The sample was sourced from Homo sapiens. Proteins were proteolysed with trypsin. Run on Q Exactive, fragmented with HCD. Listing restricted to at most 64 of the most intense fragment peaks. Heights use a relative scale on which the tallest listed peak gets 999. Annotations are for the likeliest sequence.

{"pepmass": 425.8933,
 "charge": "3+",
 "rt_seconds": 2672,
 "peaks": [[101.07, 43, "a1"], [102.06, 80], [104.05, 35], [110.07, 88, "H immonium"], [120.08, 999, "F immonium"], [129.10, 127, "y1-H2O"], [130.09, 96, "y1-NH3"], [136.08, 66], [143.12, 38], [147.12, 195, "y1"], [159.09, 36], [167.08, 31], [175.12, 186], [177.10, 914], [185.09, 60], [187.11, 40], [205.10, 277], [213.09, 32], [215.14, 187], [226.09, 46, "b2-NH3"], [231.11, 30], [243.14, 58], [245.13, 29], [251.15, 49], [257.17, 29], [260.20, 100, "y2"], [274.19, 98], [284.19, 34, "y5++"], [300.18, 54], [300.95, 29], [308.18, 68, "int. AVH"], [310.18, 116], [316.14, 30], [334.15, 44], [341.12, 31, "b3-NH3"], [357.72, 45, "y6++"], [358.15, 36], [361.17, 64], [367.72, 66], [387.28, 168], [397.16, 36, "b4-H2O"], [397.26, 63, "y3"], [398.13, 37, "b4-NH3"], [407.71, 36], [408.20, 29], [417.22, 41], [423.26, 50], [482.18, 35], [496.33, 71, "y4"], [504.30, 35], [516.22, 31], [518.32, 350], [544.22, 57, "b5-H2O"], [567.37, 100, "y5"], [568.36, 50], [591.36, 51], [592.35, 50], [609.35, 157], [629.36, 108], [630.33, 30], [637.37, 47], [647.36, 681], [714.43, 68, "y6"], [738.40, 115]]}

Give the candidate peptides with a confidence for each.
QNDGFFAVHLK 99%

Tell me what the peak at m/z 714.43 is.
The identity of the m/z 714.43 peak is y6: the last 6 residues (FAVHLK), charge 1+.

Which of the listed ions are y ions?
y1, y2, y3, y4, y5 and y6.